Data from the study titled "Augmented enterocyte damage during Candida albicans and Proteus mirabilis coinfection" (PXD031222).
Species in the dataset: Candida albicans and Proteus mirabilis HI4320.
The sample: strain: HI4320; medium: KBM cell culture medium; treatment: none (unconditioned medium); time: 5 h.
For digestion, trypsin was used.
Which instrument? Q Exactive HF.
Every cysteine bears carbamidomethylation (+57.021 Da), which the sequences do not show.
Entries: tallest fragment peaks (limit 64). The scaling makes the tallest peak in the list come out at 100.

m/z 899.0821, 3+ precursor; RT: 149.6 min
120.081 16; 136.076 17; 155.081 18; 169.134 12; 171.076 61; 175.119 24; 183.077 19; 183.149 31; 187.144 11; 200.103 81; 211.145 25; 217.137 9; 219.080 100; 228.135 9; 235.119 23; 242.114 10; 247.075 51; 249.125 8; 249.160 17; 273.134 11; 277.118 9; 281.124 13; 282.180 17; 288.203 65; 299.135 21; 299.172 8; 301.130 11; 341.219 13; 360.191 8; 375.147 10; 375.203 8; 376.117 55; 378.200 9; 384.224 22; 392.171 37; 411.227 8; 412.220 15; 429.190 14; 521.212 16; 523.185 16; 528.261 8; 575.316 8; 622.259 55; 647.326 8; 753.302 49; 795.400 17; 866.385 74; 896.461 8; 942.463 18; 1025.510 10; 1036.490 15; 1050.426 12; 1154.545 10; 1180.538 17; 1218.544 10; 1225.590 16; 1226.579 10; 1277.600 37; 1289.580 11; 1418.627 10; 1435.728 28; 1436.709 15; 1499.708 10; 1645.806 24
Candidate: DMEFVQYHPTGLPGSGILMTEGCR
Est. probability: 99%
PTMs: only the fixed ones
Calculated monoisotopic mass: 2694.2240 Da
Explained intensity: 60%
Bond coverage: 13 of 23
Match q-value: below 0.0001
From protein: Fumarate reductase flavoprotein subunit (frdA, B4EWY7)
Residues: 226-249
Taxon: Proteus mirabilis
Explained peaks: y1+ 175.119 | y3+ 392.171 | y4+ 521.212 | y6+ 753.302 | y7+ 866.385 | y9+ 1036.490 | y11+ 1180.538 | y12+ 1277.600 | y16+ 1645.806 | b2+ 247.075 | b3+ 376.117 | b4+ 523.185 | b5+ 622.259 | b8+ 1050.426 | b12+ 1418.627 | y3-NH3+ 375.147 | a2+ 219.080 | internal-PG 155.081 | internal-LP-CO 183.149 | internal-LP 211.145 | internal-VQ 228.135 | internal-HP 235.119 | internal-PGS 242.114 | internal-EF-CO 249.125 | internal-YH-CO 273.134 | internal-EF 277.118 | internal-PGSG 299.135 | internal-YH 301.130 | internal-FVQ 375.203 | internal-PGSGI 412.220 | internal-QYH 429.190 | Imm-F 120.081 | Imm-Y 136.076